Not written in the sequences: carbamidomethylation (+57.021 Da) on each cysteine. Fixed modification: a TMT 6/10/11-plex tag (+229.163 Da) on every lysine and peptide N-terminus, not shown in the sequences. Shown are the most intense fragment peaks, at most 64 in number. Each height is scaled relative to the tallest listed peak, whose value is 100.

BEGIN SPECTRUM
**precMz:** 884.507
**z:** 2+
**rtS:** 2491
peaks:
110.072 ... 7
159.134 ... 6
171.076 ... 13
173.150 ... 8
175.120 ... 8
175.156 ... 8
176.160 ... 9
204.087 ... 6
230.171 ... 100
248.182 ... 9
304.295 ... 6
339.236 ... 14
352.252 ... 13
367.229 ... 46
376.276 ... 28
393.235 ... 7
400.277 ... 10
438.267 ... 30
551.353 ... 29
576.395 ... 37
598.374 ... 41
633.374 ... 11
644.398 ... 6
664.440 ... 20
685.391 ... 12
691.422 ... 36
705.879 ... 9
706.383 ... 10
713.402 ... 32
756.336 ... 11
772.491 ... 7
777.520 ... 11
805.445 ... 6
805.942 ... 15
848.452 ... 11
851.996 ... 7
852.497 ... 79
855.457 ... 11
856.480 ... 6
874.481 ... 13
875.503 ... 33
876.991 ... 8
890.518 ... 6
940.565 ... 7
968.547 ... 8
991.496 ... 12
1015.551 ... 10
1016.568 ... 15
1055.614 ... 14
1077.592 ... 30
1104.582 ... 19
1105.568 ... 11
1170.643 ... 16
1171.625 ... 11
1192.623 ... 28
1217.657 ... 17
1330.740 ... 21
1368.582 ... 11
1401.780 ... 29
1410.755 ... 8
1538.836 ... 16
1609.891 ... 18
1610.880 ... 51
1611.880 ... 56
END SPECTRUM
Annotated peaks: 376.276 y1 +K, 576.395 y3 +LS, 691.422 y4 +D, 991.496 y6 +YD(na), 1104.582 y7 +I, 1217.657 y8 +I, 1330.740 y9 +L, 1401.780 y10 +A, 367.229 b1 +H, 438.267 b2 +A, 551.353 b3 +L, 664.440 b4 +I, 777.520 b5 +I, 1077.592 b7 +YD(na), 1192.623 b8 +D, 339.236 a1, 875.503 precursor-18^2, 110.072 imm(H), 230.171 tag ion
Interpretation: HALIIYDDLSK and a sodium ion in place of a proton (+21.982 Da), position not fixed by the fragments
Estimated confidence: strong
Observed mass: 1766.999 Da

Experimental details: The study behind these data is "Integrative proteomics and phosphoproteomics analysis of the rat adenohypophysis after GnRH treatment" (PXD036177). The sample analysed here came from Rattus norvegicus. Conditions of this sample: material: adenohypophysis; multiplexed conditions: negative control and GnRH (gonadorelin) treated. Proteolysis: trypsin. Acquisition: HCD on Q Exactive HF.